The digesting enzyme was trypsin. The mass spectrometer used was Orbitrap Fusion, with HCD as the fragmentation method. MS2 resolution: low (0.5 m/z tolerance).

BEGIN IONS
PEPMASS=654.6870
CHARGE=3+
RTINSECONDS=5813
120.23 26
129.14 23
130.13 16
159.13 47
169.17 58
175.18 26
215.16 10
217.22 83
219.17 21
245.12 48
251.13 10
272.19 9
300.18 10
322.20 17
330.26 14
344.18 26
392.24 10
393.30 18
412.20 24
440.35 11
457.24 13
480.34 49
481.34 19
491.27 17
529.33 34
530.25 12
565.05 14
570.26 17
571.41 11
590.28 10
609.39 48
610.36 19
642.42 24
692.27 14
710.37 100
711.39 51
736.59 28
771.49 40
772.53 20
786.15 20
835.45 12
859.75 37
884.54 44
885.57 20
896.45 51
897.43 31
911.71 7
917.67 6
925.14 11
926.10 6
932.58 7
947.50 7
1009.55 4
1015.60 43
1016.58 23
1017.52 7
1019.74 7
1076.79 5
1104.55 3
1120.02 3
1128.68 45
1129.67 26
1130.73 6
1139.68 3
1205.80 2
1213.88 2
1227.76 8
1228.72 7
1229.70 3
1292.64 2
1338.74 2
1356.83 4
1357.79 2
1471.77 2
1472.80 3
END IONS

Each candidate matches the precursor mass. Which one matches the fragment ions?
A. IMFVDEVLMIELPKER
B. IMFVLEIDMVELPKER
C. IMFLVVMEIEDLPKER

Option A. Matching b and y ions: 20 for A, 14 for B and 13 for C.

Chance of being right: 99%
Assignments: 217.22 is a2, 245.12 is b2, 1128.68 is y9, 884.54 is y7, 1015.60 is y8, 771.49 is y6, 859.75 is y14++, 529.33 is y4, 736.59 is y12++, 175.18 is y1, 120.23 is immonium F, 1129.67 is y9 isotope, 642.42 is y5, 1016.58 is y8 isotope, 772.53 is y6 isotope, 885.57 is y7 isotope, 786.15 is y13++, 491.27 is b4, 322.20 is y5++, 565.05 is y9++, 530.25 is y4 isotope, 925.14 is y15++, 392.24 is b3, 1227.76 is y10, 1228.72 is y10 isotope, 947.50 is b8, 1356.83 is y11, 1471.77 is y12, 1338.74 is y11-H2O, 1357.79 is y11 isotope